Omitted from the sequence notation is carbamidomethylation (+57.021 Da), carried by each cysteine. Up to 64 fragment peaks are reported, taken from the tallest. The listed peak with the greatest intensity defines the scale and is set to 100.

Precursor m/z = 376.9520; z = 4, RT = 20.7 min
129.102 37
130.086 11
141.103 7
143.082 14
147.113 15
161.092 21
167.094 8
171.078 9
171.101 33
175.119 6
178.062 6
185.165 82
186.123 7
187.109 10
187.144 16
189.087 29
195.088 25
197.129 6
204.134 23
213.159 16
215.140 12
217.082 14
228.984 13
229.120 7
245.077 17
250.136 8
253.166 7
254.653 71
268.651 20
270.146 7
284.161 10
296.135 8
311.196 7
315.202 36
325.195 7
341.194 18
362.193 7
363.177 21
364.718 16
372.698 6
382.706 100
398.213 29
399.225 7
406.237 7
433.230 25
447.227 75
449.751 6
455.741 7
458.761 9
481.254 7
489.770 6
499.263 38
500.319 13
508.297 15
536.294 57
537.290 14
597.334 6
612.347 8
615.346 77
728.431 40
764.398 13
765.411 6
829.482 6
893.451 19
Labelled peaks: 382.706 = b6^2; 447.227 = b7^2; 536.294 = b4; 499.263 = y5; 129.102 = y1-18; 171.101 = y3^2; 398.213 = y4; 195.088 = GH internal; 204.134 = y2; 268.651 = b4^2; 893.451 = b7; 341.194 = y3; 245.077 = DE internal; 187.144 = IT-28 internal; 147.113 = y1; 508.297 = a4; 217.082 = DE-28 internal; 764.398 = b6; 215.140 = IT internal; 130.086 = y1-17; 187.109 = y2-17; 612.347 = y6; 296.135 = TGH internal; 250.136 = y5^2; 167.094 = y5^3; 325.195 = b5^2; 481.254 = y5-18; 229.120 = LD internal; 362.193 = y7-18^2; 253.166 = b2-17; 186.123 = y2-18; 197.129 = IT-18 internal; 372.698 = p-17^4
Leading candidate: IREHLDEITGHGK [0.99]
PTMs: none
Molecular formula: C64H105N21O21
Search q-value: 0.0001

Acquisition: Recorded for this sample: organism: Metallosphaera javensis; material: whole cells; treatment: none (host monoculture). Proteolysis: trypsin. Acquired on Orbitrap Exploris 480 with HCD.